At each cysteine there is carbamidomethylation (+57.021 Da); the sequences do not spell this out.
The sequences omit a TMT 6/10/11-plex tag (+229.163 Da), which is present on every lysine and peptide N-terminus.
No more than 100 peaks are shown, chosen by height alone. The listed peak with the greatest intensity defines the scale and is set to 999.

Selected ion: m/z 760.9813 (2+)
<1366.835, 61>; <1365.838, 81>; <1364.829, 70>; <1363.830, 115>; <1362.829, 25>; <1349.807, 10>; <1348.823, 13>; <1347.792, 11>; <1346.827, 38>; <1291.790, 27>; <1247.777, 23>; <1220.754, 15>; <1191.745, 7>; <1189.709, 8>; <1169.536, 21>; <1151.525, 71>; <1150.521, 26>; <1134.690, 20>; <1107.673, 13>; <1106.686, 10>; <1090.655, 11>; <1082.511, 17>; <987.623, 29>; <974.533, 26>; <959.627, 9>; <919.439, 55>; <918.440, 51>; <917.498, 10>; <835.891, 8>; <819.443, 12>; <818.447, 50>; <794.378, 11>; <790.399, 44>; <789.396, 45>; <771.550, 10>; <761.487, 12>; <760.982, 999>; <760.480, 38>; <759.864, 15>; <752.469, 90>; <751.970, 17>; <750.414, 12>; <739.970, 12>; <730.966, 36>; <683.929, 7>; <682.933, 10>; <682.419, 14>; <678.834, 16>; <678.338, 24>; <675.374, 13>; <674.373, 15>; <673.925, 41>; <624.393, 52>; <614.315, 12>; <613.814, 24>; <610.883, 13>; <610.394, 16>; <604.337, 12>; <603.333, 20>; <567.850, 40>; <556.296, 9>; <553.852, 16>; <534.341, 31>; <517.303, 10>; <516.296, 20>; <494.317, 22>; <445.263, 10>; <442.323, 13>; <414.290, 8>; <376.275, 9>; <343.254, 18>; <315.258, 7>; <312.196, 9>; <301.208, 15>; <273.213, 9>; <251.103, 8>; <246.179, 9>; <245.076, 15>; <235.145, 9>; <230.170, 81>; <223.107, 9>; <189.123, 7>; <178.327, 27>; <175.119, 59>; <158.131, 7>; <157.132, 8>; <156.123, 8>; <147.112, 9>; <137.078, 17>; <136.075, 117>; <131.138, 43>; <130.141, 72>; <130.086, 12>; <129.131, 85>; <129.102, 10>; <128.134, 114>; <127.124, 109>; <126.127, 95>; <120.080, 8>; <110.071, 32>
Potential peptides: {"ALKSEFLVR": "almost certain"}
Modified residues: only the fixed ones; Precursor error: -0.8 ppm
Assigned peaks: y1 at 175.119; y4 at 534.341; y6 at 750.414; y7 at 1107.673; y8 at 1220.754; y8^2+ at 610.883; b1 at 301.208; b2 at 414.290; b3 at 771.550; b5 at 987.623; b5^2+ at 494.317; b6 at 1134.690; b6^2+ at 567.850; b7 at 1247.777; b7^2+ at 624.393; b8^2+ at 673.925; y7-NH3 at 1090.655; a1 at 273.213; a5 at 959.627; precursor-H2O^2+ at 751.970; precursor-NH3^2+ at 752.469; precursor^2+ at 760.982; imm F at 120.080; cleaved tag at 230.170; reporter at 126.127; reporter at 127.124; reporter at 128.134; reporter at 129.131; reporter at 130.141; reporter at 131.138; precursor^2+ iso1 at 761.487

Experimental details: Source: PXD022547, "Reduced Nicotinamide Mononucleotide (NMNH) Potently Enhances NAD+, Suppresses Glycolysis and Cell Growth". The material is from Homo sapiens. Recorded for this sample: material: cultured cells. Protease used: trypsin. Spectra were acquired by HCD fragmentation; the instrument was Orbitrap Fusion Lumos.